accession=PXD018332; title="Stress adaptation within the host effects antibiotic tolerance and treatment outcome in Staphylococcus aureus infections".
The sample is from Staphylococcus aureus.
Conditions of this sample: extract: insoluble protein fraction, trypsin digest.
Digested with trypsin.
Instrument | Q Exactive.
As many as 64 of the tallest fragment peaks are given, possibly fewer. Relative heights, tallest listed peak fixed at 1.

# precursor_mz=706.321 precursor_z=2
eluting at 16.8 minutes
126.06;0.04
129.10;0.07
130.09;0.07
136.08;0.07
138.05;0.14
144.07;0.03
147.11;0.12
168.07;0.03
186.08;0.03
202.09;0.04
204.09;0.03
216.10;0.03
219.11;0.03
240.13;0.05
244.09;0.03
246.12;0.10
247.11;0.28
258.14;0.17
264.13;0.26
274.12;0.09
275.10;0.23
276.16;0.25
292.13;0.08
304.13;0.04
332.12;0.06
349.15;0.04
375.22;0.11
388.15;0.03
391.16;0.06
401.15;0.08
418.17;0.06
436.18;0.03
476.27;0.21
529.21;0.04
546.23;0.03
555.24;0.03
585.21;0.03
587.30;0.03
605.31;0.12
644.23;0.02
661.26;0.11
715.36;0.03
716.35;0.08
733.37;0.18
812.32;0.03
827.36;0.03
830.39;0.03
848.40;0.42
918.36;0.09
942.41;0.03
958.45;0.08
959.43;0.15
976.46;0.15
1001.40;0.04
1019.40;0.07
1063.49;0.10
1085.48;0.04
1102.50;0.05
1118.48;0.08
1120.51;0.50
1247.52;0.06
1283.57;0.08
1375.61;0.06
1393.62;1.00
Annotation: 129.10: y1-H2O, 130.09: y1-NH3, 136.08: Y immonium, 147.11: y1, 216.10: int SQ, 244.09: int QD, 258.14: y2-H2O, 264.13: a2, 274.12: b2-H2O, 275.10: b2-NH3, 276.16: y2, 292.13: b2, 332.12: b3-NH3, 349.15: b3, 375.22: y3, 388.15: int GSQD, 418.17: b4-H2O, 436.18: b4, 476.27: y4, 546.23: b5-H2O, 587.30: y5-H2O, 605.31: y5, 661.26: b6-H2O, 715.36: y6-H2O, 716.35: y6-NH3, 733.37: y6, 830.39: y7-H2O, 848.40: y7, 918.36: b8-H2O, 958.45: y8-H2O, 959.43: y8-NH3, 976.46: y8, 1019.40: b9-H2O, 1063.49: y9, 1102.50: y10-H2O, 1118.48: b10-H2O, 1120.51: y10, 1247.52: b11-H2O, 1283.57: y11
First choice: QYGSQDQETVEK - 0.99
PTMs: none | Calculated monoisotopic mass: 1410.6263 Da | Cleavages seen: 11 of 11 | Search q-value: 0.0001 | Organism: Staphylococcus aureus